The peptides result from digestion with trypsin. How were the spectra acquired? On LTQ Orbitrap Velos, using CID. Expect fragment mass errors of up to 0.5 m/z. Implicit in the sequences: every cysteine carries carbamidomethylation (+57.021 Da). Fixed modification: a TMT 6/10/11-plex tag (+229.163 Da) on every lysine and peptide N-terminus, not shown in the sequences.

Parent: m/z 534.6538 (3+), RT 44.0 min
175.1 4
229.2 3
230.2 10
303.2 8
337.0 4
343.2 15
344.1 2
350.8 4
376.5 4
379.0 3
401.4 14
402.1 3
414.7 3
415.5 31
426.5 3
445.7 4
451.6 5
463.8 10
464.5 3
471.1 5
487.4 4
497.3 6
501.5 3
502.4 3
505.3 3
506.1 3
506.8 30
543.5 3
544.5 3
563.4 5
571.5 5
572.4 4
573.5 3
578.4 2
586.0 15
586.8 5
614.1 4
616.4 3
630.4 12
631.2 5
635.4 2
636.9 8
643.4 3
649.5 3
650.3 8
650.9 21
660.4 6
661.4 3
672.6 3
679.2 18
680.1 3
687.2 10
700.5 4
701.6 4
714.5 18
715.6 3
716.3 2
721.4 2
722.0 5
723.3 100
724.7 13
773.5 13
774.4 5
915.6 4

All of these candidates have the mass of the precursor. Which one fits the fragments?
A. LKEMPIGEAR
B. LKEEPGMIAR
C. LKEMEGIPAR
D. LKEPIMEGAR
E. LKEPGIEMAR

Choice D, LKEPIMEGAR.

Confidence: confident
Peak assignments: y1 at 175.1; y3 at 303.2; y5 at 563.4; y7 at 773.5; y9++ at 630.4; b1 at 343.2; b2 at 700.5; b3++ at 415.5; b4++ at 463.8; b6++ at 586.0; b7++ at 650.9; b8++ at 679.2; b9++ at 714.5; a2 at 672.6; y7 isotope at 774.4